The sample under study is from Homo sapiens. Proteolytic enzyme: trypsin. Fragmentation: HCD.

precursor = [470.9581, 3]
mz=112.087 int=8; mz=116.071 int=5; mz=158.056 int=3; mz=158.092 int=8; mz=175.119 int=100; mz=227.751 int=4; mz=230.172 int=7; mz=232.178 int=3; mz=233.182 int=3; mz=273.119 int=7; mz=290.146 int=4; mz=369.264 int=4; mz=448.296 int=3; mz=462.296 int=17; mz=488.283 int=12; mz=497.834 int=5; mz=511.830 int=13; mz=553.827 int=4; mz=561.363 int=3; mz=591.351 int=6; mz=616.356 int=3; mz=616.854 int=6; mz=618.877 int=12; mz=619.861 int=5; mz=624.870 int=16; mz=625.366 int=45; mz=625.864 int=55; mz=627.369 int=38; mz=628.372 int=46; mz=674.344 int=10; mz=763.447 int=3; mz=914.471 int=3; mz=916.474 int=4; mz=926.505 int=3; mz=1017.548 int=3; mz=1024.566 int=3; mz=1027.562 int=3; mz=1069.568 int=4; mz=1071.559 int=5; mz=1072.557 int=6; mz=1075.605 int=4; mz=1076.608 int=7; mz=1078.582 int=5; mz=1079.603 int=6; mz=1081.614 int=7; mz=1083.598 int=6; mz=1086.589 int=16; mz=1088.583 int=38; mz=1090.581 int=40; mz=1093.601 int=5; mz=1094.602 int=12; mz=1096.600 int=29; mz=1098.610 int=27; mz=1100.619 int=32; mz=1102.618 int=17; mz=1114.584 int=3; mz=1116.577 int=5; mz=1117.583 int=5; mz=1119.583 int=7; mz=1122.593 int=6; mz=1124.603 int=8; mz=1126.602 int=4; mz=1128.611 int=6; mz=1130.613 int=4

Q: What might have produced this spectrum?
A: (tmtpro)-K(tmtpro)GEVVDR, 0.99

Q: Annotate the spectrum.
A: 112.087 imm. R-NH3, 158.092 y1-NH3+, 175.119 y1+, 273.119 y2-NH3+, 290.146 y2+, 369.264 b1++, 462.296 b3++, 488.283 y4+, 511.830 b4++, 561.363 b5++, 618.877 b6++, 674.344 y6+

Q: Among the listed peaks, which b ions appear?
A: b1, b3, b4, b5 and b6.

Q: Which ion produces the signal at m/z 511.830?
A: The peak at m/z 511.830 is b4++: the first 4 residues (KGEV), charge 2+.

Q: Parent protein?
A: Cullin-3 (CUL3, Q13618), residues 174 to 180.